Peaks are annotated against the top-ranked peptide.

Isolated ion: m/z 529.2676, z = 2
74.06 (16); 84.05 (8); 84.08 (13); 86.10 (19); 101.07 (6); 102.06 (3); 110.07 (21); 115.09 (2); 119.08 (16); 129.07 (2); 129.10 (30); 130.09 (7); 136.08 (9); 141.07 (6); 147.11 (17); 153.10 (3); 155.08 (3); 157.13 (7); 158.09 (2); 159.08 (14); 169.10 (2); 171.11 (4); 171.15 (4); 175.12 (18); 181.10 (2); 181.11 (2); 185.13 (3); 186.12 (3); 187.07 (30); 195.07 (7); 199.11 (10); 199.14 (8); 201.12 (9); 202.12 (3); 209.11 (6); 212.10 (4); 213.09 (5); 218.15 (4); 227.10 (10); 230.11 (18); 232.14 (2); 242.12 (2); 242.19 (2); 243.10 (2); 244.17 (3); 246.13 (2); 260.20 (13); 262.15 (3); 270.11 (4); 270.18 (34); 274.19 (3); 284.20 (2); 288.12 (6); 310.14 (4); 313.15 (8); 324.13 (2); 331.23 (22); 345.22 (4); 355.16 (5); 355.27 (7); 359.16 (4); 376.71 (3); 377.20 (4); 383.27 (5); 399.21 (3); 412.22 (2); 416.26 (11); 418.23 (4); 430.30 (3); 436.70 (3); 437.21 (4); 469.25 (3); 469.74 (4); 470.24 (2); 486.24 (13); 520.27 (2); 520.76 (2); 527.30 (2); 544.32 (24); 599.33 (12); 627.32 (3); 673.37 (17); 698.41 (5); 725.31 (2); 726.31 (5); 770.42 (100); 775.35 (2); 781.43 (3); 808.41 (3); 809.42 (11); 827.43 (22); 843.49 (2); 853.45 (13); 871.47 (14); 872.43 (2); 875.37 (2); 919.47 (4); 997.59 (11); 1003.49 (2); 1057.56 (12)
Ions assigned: 175.12 [y1]; 274.19 [y2]; 345.22 [y3]; 416.26 [y4]; 544.32 [y5]; 673.37 [y6]; 770.42 [y7]; 871.47 [y8]; 187.07 [b2]; 288.12 [b3]; 158.09 [y1-NH3]; 376.71 [y7-H2O²⁺]; 377.20 [y7-NH3²⁺]; 853.45 [y8-H2O]; 270.11 [b3-H2O]; 159.08 [a2]; 520.27 [prec-H2O²⁺]; 520.76 [prec-NH3²⁺]; 355.16 [int(PEQ)]; 74.06 [imm T]; 84.05 [imm E-H2O]; 101.07 [imm Q]; 102.06 [imm E]
First choice: GETPEQAAVR
Estimated probability: 0.99
PTMs: none | Monoisotopic mass: 1056.5200 Da | Precursor error: +0.6 ppm | Share of listed intensity explained: 38% | Protein: Nudix hydrolase domain-containing protein (SMACR_08825, A0A8S8ZEF6) | Organism: Sordaria macrospora

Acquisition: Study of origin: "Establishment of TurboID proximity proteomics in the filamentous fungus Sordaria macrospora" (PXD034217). The sample analysed here came from Sordaria macrospora. The sample: material: mycelium; medium: Sordaria Westergaard's medium with 50 nM biotin and 40 mg/L arginine; time: 4 days growth; treatment: biotin boost 10 µM, 30 min; extract: biotin affinity purification (Strep-Tactin). Proteolysis was carried out with trypsin. Which instrument? Q Exactive HF. Peaks come from MaxQuant's processed lists, in which most multiply charged fragments are given as 1+.